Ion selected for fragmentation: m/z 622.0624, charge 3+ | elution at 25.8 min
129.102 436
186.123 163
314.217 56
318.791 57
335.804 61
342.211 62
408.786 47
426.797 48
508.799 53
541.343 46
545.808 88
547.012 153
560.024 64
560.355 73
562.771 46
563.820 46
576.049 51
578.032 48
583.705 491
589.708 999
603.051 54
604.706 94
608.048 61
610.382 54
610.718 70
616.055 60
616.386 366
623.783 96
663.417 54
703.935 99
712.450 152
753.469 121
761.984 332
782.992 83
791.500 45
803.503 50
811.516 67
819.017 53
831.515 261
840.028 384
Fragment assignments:
mz,ion
186.12,b2
314.22,a4
342.21,b4
541.34,y14(3+)
560.36,y15(3+)
603.05,y16(3+)
616.06,parent-H2O(3+)
616.39,parent-NH3(3+)
703.94,y12-NH3(2+)
712.45,y12(2+)
753.47,y13-NH3(2+)
761.98,y13(2+)
811.52,y14(2+)
831.52,y15-NH3(2+)
840.03,y15(2+)
Matches:
  GKGVVVVIKRRSGQRKP | 0.90
Formula: C81H150N30O20 | Precursor error: +0.6 ppm | Bond coverage: 5 of 16 | From protein: Large ribosomal subunit protein eL28 (RPL28, P46779) | Location: 57-73 | Taxon: Homo sapiens | Residues the ladder does not order: V6-P17

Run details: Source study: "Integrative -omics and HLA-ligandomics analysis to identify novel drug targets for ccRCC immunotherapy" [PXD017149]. The specimen is from Homo sapiens. Experimental condition: material: tumor tissue; clinical group: clear cell renal cell carcinoma; extract: HLA class II peptides (Tü39 and L243 immunoprecipitation). Note that the peptides were measured with no protease digestion. The fragmentation method was HCD, and the measurements were made on LTQ Orbitrap.